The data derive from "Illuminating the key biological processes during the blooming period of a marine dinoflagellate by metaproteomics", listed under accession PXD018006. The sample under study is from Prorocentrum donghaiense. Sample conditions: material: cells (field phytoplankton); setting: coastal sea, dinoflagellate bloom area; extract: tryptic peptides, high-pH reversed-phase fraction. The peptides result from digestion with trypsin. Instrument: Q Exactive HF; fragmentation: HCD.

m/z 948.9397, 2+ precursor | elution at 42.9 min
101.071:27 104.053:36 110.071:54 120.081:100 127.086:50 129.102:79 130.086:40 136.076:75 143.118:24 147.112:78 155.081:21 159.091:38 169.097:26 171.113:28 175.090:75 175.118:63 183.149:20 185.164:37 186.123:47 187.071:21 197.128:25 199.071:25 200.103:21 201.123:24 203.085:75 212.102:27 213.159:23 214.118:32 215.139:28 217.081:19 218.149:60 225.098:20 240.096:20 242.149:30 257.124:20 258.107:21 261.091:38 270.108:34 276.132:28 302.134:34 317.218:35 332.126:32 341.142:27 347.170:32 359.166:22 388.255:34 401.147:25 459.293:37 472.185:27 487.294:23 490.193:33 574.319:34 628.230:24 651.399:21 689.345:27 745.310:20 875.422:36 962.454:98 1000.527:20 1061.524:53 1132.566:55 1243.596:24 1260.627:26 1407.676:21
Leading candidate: AMESAFQAVSWDDAAVAK, probability 99%
Modifications: none
Elemental formula: C83H125N21O28S
Calculated monoisotopic mass: 1895.8724 Da
Precursor mass error: -4.0 ppm
Bonds covered: 15 of 17
Protein match: ATPTG10-like domain-containing protein (PCOR1329_LOCUS69107, A0ABN9WNQ5)
Measured neutral mass: 1895.865 Da
Order not shown by the fragments: A1-M2, S4-A5
Explained peaks: 147.112 is y1 | 218.149 is y2 | 317.218 is y3 | 388.255 is y4 | 459.293 is y5 | 574.319 is y6 | 689.345 is y7 | 875.422 is y8 | 962.454 is y9 | 1061.524 is y10 | 1132.566 is y11 | 1260.627 is y12 | 1407.676 is y13 | 203.085 is b2 | 332.126 is b3 | 490.193 is b5 | 129.102 is y1-H2O | 130.086 is y1-NH3 | 201.123 is y2-NH3 | 1243.596 is y12-NH3 | 401.147 is b4-H2O | 472.185 is b5-H2O | 175.090 is a2 | 143.118 is int(AV-CO) | 171.113 is int(AV) | 187.071 is int(DA) | 199.071 is int(ES-H2O) | 200.103 is int(QA) | 217.081 is int(ES) | 242.149 is int(AAV) | 258.107 is int(DAA) | 261.091 is int(ME) | 276.132 is int(FQ) | 347.170 is int(AFQ) | 101.071 is imm(Q) | 104.053 is imm(M) | 120.081 is imm(F) | 159.091 is imm(W)